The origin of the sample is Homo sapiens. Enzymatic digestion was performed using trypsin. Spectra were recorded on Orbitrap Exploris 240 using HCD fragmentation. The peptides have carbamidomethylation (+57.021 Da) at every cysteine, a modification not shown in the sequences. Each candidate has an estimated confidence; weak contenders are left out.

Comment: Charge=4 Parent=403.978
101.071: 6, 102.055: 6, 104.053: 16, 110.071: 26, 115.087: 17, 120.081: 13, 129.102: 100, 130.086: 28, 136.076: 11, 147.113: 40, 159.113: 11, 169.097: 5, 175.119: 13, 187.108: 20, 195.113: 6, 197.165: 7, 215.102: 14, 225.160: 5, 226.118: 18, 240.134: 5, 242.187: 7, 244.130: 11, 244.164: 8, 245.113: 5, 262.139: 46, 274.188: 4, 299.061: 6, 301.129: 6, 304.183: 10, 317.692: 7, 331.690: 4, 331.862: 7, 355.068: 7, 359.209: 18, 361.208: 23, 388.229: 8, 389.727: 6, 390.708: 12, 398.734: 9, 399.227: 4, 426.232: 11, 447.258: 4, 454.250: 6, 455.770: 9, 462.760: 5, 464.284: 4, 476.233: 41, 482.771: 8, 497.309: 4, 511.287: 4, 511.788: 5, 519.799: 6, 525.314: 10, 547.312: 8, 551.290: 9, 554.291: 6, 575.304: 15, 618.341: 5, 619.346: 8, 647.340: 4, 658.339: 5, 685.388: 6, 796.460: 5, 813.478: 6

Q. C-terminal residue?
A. Lysine (K).

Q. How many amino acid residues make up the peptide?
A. 14 residues in total.

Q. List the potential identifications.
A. KLKEDKAPQVDVDK
How sure: secure

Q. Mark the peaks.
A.
| m/z | ion |
|---|---|
| 147.113 | y1 |
| 262.139 | y2 |
| 361.208 | y3 |
| 476.233 | y4 |
| 575.304 | y5 |
| 242.187 | b2 |
| 813.478 | b7 |
| 455.770 | b8++ |
| 304.183 | b8+++ |
| 519.799 | b9++ |
| 129.102 | y1-H2O |
| 130.086 | y1-NH3 |
| 244.130 | y2-H2O |
| 245.113 | y2-NH3 |
| 225.160 | b2-NH3 |
| 796.460 | b7-NH3 |
| 398.734 | b7-NH3++ |
| 447.258 | b8-NH3++ |
| 511.287 | b9-NH3++ |
| 618.341 | b11-NH3++ |
| 101.071 | imm. Q |
| 102.055 | imm. E |
| 511.788 | b9-NH3++ isotope |